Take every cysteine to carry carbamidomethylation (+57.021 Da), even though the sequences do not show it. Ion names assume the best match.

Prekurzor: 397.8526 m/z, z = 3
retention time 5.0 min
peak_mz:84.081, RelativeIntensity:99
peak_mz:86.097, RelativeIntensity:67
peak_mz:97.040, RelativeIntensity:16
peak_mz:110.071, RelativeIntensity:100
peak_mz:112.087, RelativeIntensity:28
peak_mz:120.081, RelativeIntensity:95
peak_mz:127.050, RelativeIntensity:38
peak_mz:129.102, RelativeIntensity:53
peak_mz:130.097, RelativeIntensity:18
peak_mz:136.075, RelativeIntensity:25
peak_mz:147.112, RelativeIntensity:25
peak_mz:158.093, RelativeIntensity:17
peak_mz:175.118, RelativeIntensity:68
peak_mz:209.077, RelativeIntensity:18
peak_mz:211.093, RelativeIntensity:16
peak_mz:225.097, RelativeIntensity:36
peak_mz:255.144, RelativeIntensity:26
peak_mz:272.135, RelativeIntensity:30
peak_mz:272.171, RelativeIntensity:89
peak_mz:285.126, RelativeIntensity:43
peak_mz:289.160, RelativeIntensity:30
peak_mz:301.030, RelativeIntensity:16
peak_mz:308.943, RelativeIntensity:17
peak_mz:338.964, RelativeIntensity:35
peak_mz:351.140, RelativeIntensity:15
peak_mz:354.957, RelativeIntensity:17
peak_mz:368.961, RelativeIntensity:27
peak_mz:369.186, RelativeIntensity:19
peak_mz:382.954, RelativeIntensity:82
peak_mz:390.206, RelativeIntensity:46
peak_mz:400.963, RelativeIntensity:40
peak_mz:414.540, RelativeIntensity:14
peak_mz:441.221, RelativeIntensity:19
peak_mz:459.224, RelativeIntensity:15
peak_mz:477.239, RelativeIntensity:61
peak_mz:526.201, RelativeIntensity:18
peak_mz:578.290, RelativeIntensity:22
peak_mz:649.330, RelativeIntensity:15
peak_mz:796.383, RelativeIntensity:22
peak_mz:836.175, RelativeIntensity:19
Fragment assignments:
mz,ion
175.118,y1 +R
289.160,y2 +N
390.206,y3 +T
477.239,y4 +S
578.290,y5 +T
649.330,y6 +A
796.383,y7 +F
158.093,y1-17
272.135,y2-17
459.224,y4-18
526.201,b5-17
110.071,immonium H
112.087,immonium R-17
120.081,immonium F
Likeliest peptide: GNSHFATSTNR
Match probability: 99%
Modified residues: none | Calculated monoisotopic mass: 1190.5428 Da | Error: -5.8 ppm | Intensity explained: 39% | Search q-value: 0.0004 | Neutral mass: 1190.536 Da

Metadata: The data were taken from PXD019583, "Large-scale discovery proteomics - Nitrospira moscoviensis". Organism: Nitrospira moscoviensis. The sample: run type: fraction series; strain: M-1; genome: NZ_CP011801.1; material: cells; medium: NOB mineral salts medium with nitrite; setting: membrane bioreactor, steady state; extract: soluble protein fraction, high pH reversed-phase fractionated; fraction: high pH fraction 3. Proteins were subjected to digestion with trypsin. The peptides were measured on Q Exactive.